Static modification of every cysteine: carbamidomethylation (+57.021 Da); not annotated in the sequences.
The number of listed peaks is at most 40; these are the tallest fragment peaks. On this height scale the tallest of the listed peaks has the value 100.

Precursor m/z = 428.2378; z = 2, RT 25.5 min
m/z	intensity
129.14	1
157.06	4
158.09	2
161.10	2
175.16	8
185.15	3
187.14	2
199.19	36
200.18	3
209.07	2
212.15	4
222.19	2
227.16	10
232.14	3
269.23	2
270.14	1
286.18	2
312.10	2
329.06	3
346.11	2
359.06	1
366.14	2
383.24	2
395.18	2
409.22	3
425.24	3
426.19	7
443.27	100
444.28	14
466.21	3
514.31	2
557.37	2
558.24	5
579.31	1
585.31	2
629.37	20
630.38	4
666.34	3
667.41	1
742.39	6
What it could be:
* LLADPNGR (confidence 0.99)
Modifications: none | Share of listed intensity explained: 81% | Bond coverage: 6 of 7 | Protein: asparagine synthase (glutamine-hydrolyzing) (MSMEI_2532, I7FBU9) | Protein's organism: Mycolicibacterium smegmatis | Stretches of unproven order: P5-N6
Ions assigned: y1-H2O+ = 157.06, y1+ = 175.16, a2+ = 199.19, y4++ = 222.19, b2+ = 227.16, y2+ = 232.14, b4-H2O+ = 395.18, y4-H2O+ = 425.24, y4-NH3+ = 426.19, y4+ = 443.27, y4+ iso1 = 444.28, y5+ = 558.24, y6+ = 629.37, y6+ iso1 = 630.38, y7+ = 742.39

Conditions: Organism of origin: Mycolicibacterium smegmatis. Sample details: material: whole cells; medium: Middlebrook 7H9; time: mid-exponential phase (OD600 0.8); genotype: nagA deletion mutant. Digestion protease: trypsin. The spectra were recorded on Orbitrap Fusion. The fragment scans are low resolution (about ±0.5 m/z).